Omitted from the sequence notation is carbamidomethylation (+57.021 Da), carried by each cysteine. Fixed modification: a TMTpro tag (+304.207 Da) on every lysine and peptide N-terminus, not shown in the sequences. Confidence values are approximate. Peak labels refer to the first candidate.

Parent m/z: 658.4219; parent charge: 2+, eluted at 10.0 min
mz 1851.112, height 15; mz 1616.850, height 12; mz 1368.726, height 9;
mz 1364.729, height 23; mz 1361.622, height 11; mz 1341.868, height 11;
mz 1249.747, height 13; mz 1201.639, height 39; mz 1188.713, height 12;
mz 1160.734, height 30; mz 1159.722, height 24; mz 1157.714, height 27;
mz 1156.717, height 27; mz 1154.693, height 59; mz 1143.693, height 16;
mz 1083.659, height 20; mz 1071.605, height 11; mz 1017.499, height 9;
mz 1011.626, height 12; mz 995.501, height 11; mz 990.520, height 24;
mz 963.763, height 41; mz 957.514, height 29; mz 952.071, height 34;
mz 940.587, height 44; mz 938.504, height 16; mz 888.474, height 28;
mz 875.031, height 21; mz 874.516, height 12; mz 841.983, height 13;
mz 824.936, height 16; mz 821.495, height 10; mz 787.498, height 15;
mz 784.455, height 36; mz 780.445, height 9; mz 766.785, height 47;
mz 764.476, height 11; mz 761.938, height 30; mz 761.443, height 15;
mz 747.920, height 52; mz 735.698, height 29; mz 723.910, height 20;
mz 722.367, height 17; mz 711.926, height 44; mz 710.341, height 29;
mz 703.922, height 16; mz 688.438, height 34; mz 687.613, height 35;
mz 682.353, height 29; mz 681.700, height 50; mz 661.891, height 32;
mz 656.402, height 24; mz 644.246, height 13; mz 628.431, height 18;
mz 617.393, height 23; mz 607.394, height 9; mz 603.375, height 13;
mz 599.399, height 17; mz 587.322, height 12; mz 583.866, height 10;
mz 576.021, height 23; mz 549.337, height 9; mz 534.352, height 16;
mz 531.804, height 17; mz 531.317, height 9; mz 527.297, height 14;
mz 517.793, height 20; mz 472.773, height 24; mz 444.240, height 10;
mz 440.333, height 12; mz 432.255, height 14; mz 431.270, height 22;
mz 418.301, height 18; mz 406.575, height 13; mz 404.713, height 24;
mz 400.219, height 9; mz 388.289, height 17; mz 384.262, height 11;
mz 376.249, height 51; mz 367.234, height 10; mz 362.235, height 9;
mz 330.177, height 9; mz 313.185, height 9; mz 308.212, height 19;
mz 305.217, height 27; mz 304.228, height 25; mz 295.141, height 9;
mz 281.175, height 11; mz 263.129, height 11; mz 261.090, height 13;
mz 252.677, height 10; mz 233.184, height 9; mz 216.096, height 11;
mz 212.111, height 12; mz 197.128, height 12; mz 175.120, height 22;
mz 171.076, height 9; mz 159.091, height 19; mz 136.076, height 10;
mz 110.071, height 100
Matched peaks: 175.120: y1, 940.587: y9, 376.249: b1, 617.393: b4, 688.438: b5, 787.498: b6, 384.262: y3-NH3, 1011.626: b8-NH3
Rank 1: ALGAAVQLLR
Certainty: 0.90
Formula: C53[13C]7H107N15[15N]2O15
Error: -1.2 ppm
Share of listed intensity explained: 10%
Backbone bonds with an ion: 5 of 9
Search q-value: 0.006
Source protein: Rho guanine nucleotide exchange factor 40 (ARHGEF40, Q8TER5)
Protein positions: 1235-1244
Observed mass: 1314.829 Da

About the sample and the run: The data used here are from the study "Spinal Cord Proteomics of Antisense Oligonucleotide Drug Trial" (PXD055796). The sample was obtained from Homo sapiens. Digested with trypsin. Tandem mass spectra were obtained on Orbitrap Astral by means of HCD fragmentation.